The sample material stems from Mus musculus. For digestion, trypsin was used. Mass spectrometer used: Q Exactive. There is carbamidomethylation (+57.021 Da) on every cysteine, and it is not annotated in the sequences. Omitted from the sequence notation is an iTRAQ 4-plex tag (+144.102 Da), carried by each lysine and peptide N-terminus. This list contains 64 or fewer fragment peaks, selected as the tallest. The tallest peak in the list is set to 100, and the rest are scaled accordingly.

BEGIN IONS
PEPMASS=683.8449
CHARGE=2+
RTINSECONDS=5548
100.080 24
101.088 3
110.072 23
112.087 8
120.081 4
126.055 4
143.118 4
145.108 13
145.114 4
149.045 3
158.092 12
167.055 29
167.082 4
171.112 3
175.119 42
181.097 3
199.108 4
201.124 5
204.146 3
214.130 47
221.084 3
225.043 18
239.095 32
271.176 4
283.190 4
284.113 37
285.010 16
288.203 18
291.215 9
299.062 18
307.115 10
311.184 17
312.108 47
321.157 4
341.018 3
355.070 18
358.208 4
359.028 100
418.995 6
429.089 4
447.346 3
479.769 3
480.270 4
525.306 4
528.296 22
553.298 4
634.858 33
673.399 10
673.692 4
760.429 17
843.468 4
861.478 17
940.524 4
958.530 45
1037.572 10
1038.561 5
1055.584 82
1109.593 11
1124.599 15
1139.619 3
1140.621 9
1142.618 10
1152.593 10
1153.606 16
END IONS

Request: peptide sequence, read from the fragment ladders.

With a charge of 2+, the precursor at m/z 683.8449 amounts to 1365.675 Da as a neutral molecule.

Reading from the C-terminal end, the y series starts at water plus a proton (19.018):
y1 175.119: +156.101 = R
y2 288.203: +113.084 = L/I
y 673.399: +385.196 = unidentified residues
y 760.429: +87.030 = S
y 861.478: +101.049 = T
y 958.530: +97.052 = P
y 1055.584: +97.054 = P
Delta mass, final y ion to intact peptide (MH+): 311.10 = S(+79.97) with the terminal +144.10

The steps fix S(ph)PPTS[385.196]LR, where a mass stands for residues that they leave open. L = Leu or Ile.

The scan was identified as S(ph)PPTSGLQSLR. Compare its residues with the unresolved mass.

Gap 385.196 -> GLQS (385.196)
Peptide mass: 1365.678 Da (calculated).

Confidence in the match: almost certain, 99%
Ion assignments: 1055.58 -> y_10, 312.11 -> b_1, 958.53 -> y_9, 175.12 -> y_1, 284.11 -> a_1, 634.86 -> p-H3PO4²⁺, 528.30 -> y_10²⁺, 288.20 -> y_2, 311.18 -> b_2-H3PO4, 861.48 -> y_8, 760.43 -> y_7, 145.11 -> whole tag, 158.09 -> y_1-NH3, 1037.57 -> y_10-H2O, 673.40 -> y_6, 112.09 -> imm(R-NH3), 1038.56 -> y_10-NH3, 201.12 -> int. SL, 143.12 -> int. GL-CO, 940.52 -> y_9-H2O, 199.11 -> int. PT, 553.30 -> int. PPTSGL, 843.47 -> y_8-H2O, 358.21 -> y_3-NH3, 271.18 -> y_2-NH3, 479.77 -> y_9²⁺, 181.10 -> int. PT-H2O, 171.11 -> int. GL